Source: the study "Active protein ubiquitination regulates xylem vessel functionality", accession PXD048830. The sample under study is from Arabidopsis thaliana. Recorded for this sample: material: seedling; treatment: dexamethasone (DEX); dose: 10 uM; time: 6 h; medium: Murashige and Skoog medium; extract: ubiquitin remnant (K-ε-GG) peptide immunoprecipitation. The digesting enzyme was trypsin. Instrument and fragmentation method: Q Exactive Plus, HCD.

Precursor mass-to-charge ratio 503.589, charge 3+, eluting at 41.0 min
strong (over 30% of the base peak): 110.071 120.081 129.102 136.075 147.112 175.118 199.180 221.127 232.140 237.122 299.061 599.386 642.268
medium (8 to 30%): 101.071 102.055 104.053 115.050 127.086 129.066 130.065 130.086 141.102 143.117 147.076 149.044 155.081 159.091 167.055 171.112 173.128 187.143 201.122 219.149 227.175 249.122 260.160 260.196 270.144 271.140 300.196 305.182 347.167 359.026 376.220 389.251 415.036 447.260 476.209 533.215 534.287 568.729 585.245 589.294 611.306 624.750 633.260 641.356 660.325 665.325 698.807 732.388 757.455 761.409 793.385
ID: SSIWK(gg)QMSAAGTK
Confidence: 99%
Modifications: a diglycine remnant of ubiquitin on K5
Monoisotopic mass: 1507.7453 Da
Share of listed intensity explained: 24%
Measured neutral mass: 1507.745 Da
Fragment annotation: 129.10 is y1-18 | 147.11 is y1 | 534.29 is y6 | 130.09 is y1-17 | 159.09 is imm. W | 101.07 is imm. Q | 147.08 is a2 | 665.33 is y7 | 611.31 is y10^2 | 270.14 is b3-18 | 793.39 is y8 | 260.16 is a3 | 104.05 is imm. M | 305.18 is y3 | 376.22 is y4 | 447.26 is y5